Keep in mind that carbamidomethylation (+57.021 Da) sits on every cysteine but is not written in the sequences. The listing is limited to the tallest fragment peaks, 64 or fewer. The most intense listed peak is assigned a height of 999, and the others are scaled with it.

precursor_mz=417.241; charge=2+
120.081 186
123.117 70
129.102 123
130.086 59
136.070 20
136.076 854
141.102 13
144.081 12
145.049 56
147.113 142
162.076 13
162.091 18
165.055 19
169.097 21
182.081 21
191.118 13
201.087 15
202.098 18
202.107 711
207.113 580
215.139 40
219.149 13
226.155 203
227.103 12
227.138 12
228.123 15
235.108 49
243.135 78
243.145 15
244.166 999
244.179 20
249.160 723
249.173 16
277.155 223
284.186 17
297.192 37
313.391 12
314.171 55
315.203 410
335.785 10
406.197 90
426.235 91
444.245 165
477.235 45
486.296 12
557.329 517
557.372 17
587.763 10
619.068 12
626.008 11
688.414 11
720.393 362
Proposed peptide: IYIEAPK [0.99]
Modifications: none
Elemental formula: C40H64N8O11
Theoretical neutral mass: 832.4695 Da
Intensity explained: 73%
Bond coverage: 6 of 6
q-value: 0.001
Taxon: Saccharomyces cerevisiae
Neutral mass: 832.467 Da
Marked peaks: 147.113 is y1; 244.166 is y2; 315.203 is y3; 444.245 is y4; 557.329 is y5; 720.393 is y6; 277.155 is b2; 129.102 is y1-H2O; 130.086 is y1-NH3; 226.155 is y2-H2O; 227.138 is y2-NH3; 297.192 is y3-H2O; 426.235 is y4-H2O; 249.160 is a2; 141.102 is internal AP-CO; 169.097 is internal AP; 201.087 is internal EA; 215.139 is internal IE-CO; 243.135 is internal IE; 314.171 is internal IEA; 406.197 is internal YIE; 477.235 is internal YIEA; 136.076 is immonium Y

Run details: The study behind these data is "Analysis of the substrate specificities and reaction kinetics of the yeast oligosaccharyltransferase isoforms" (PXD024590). The sample was taken from Saccharomyces cerevisiae. Sample conditions: strain: BY4742 derivative; material: purified oligosaccharyltransferase complex; genotype: OST3 complex only (ost6 deletion, OST3 overexpression, OST4-1D4 tag); extract: tryptic peptides, EndoH deglycosylated. The peptides result from digestion with trypsin. The measurements used Q Exactive as the mass spectrometer and HCD for fragmentation.